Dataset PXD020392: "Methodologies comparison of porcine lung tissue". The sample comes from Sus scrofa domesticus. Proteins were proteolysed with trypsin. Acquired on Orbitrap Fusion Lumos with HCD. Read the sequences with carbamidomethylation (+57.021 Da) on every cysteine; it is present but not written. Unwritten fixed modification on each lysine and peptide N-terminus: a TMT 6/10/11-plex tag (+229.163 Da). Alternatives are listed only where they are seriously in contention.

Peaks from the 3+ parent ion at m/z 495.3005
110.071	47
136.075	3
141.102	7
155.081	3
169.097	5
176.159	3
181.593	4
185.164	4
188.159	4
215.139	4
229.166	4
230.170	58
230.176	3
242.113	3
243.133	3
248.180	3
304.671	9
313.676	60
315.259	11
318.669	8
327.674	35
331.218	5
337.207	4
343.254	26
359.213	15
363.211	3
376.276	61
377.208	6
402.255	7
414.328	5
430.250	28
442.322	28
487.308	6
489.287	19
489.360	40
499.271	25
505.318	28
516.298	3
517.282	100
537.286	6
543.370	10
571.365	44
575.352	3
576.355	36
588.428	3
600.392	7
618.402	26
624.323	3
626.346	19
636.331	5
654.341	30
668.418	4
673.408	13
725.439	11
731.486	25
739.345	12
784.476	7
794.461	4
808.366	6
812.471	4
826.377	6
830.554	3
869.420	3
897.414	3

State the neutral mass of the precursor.
1482.880 Da, i.e. (m/z − 1.00728) × 3.

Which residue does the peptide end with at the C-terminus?
That is lysine (K).

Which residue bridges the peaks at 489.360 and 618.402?
The gap is 129.042, which matches glutamate (E), residue mass 129.043.

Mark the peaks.
imm H 110.071, internal LE-CO 215.139, cleaved tag 230.170, internal LE 243.133, b4-H2O++ 318.669, b4++ 327.674, a1 331.218, b1 359.213, y1 376.276, b5++ 377.208, a2 402.255, b2 430.250, a3 489.287, y2 489.360, b3-H2O 499.271, b3 517.282, y3-H2O 600.392, y3 618.402, a4 626.346, b4-H2O 636.331, b4 654.341, y4 731.486, y5 830.554

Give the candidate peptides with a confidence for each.
EASHVLELK
Assignment confidence: very high
Probably mixed in: LVEPGSPAEK, charge 3, m/z 495.63; its peaks: b2 442.322, y2 505.318, b3 571.365, y3 576.355, b4 668.418, y4 673.408, b5 725.439, b6 812.471